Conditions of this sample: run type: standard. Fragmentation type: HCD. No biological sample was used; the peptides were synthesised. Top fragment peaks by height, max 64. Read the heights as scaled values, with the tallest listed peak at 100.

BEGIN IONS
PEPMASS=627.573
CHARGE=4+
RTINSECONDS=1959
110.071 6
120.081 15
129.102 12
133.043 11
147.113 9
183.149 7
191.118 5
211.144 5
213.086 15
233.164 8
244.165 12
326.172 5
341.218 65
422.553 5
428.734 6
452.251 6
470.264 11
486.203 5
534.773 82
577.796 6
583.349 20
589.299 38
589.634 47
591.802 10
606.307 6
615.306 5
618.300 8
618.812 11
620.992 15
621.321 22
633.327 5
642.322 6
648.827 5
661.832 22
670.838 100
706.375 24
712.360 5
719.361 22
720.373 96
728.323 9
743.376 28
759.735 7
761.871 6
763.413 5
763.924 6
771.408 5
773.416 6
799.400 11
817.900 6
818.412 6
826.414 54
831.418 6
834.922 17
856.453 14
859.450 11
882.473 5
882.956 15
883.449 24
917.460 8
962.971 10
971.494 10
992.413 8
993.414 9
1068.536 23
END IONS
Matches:
- VSHLHREPPETGVPDLC(cam)LEPPK	99%
Mods: carbamidomethylation on C17
Monoisotopic mass: 2506.2638 Da
Bond coverage: 13 of 21
Peaks accounted for:
- y1 +K, 147.113
- y2 +P, 244.165
- y3 +P, 341.218
- y4 +E, 470.264
- y5 +L, 583.349
- y6 +C(cam), 743.376
- y7 +L, 856.453
- y7++, 428.734
- y8 +D, 971.494
- y9 +P, 1068.536
- y9++, 534.773
- b7, 859.450
- b10++ +PPE, 591.802
- b11++ +T, 642.322
- b12++ +G, 670.838
- b13++ +V, 720.373
- b15++ +PD, 826.414
- b16++ +L, 882.956
- b17++ +C(cam), 962.971
- y1-H2O, 129.102
- y4-H2O, 452.251
- b11-H2O++, 633.327
- b12-H2O++, 661.832
- b15-NH3++, 817.900
- int. PD, 213.086
- int. PDL, 326.172
- int. PDLC(cam), 486.203
- int. PDLC(cam)LE, 728.323
- immonium H, 110.071
- immonium C(cam), 133.043